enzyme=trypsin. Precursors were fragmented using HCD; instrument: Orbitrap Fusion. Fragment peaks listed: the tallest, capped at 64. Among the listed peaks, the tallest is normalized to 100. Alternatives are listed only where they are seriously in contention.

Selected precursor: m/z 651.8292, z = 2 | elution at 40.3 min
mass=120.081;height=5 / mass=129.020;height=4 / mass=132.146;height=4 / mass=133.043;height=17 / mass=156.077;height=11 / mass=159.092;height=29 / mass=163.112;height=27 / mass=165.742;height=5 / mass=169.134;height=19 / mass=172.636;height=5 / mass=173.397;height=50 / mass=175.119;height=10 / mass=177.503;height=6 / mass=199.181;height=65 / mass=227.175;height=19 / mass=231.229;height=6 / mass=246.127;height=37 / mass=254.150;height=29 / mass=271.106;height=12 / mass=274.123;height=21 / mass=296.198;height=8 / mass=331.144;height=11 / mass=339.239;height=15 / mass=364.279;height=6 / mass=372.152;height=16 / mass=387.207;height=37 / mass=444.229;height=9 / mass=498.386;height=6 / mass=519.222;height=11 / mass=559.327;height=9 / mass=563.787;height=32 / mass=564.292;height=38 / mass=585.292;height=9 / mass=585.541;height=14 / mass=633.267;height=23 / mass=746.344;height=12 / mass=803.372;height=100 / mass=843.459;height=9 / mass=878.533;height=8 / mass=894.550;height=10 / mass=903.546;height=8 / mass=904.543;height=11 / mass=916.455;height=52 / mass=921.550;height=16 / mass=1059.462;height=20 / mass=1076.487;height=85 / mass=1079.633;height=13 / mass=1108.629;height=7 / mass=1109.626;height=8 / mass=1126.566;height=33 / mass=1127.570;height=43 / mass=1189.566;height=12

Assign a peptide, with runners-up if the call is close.
IIC[+57.0215]LGLNFTDH - secure

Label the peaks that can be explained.
120.081 (F immonium), 133.043 (C(cam) immonium), 156.077 (y1), 199.181 (a2), 227.175 (b2), 246.127 (internal IC[+57.0215]-CO), 271.106 (y2), 274.123 (internal IC[+57.0215]), 331.144 (internal C[+57.0215]LG), 372.152 (y3), 387.207 (b3), 444.229 (internal IC[+57.0215]LG), 519.222 (y4), 633.267 (y5), 746.344 (y6), 803.372 (y7), 916.455 (y8), 1059.462 (y9-NH3), 1076.487 (y9), 1189.566 (y10)

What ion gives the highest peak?
Peak at m/z 803.372, assigned y7: the last 7 residues (GLNFTDH), charge 1+.

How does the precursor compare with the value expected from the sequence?
Referenced to the computed m/z of 651.8292, the error is 0.0 ppm.

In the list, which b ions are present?
b2 and b3.